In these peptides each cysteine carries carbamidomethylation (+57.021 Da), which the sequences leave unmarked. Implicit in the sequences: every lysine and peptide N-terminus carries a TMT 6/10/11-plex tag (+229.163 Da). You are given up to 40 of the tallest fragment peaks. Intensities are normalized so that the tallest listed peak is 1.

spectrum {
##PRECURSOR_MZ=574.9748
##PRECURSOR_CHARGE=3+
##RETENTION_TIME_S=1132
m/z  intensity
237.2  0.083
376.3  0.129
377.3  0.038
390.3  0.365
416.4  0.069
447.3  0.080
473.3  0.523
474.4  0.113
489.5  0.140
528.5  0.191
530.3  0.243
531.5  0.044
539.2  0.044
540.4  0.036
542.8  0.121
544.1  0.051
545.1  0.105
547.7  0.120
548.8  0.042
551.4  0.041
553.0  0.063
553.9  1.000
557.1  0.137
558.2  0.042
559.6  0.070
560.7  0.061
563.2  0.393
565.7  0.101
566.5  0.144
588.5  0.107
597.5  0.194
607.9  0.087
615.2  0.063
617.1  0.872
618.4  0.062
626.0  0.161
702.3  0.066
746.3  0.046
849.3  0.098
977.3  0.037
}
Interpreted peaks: y1+ +K = 376.3 | y2+ +P = 473.3 | y2++ = 237.2 | y3+ +G = 530.3 | y5+ +ES = 746.3 | b3+ +QGI = 528.5 | b4+ +S = 615.2 | b5+ +S = 702.3 | b6+ +M[+15.9949] = 849.3 | b7++ +Q = 489.5 | b8++ +E = 553.9 | b10++ +SG = 626.0 | b6-H2O++ = 416.4 | b9-H2O++ = 588.5 | b9++ or b4-H2O+ = 597.5 | b10-H2O++ or y4+ = 617.1 | y1+ isotope = 377.3 | y2+ isotope = 474.4 | y3+ isotope = 531.5
Best candidate: QGISSM[+15.9949]QESGPK
How sure: confident, 99%
Mods: oxidation on M6
Chemical formula: C66[13C]8H125N17[15N]2O25S
Precursor error: +0.1 ppm
Intensity explained: 65%
Bond coverage: 9 of 11
Organism: Homo sapiens

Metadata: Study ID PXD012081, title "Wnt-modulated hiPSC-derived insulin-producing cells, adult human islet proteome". Sample from Homo sapiens. Sample conditions: run type: fraction series; material: hiPSC-derived pancreatic endocrine cells and adult pancreatic islets (mixed in TMT pool); extract: basic pH reversed-phase peptide fraction. Proteolysis: trypsin. MS instrument: Orbitrap Fusion | fragmentation: CID. The fragment scans are low resolution (about ±0.5 m/z).